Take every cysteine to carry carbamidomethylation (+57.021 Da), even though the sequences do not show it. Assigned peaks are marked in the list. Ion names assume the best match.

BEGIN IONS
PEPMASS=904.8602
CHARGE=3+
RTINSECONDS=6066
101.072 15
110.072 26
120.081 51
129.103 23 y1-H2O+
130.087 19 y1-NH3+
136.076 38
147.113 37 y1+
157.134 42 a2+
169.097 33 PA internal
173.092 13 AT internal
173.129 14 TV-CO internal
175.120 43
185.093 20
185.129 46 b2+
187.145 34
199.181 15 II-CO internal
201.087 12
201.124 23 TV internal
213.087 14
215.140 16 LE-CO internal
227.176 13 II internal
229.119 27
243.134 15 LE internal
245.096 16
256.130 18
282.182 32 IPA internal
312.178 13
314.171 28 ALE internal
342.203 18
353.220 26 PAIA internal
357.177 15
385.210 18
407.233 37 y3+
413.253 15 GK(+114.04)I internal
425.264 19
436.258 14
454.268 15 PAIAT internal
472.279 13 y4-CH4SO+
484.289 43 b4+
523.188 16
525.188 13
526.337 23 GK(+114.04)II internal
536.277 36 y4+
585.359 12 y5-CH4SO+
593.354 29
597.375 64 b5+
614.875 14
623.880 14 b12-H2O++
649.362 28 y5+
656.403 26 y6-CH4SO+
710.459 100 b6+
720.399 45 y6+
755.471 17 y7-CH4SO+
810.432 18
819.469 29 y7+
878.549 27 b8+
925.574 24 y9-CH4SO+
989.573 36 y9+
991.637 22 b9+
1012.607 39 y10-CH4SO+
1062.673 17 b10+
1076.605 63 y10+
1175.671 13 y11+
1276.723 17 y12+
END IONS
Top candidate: IAGK(+114.04)IIPAIATTTATVSGLVALEM(+15.99)IK
Certainty: very strong
Lower-ranked matches: none
PTMs: a diglycine remnant of ubiquitin on K4 and oxidation on M24
Mass error: +3.0 ppm
Matched intensity: 70%
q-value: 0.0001
Order not fixed by the main ion series: I1-A2, G3-K4, P7-A8, T11-A14, G18-L19, M24-I25

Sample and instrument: Taxonomy: Homo sapiens. The sample: strain: U2OS; material: cells; treatment: MG132 (proteasome inhibitor); dose: 10 µM; time: 4 h; medium: DMEM with 10% fetal bovine serum; extract: diGly (K-ε-GG) antibody enrichment; fraction: pool P2. The proteins were cleaved with trypsin. The fragmentation method was HCD, and the measurements were made on Q Exactive.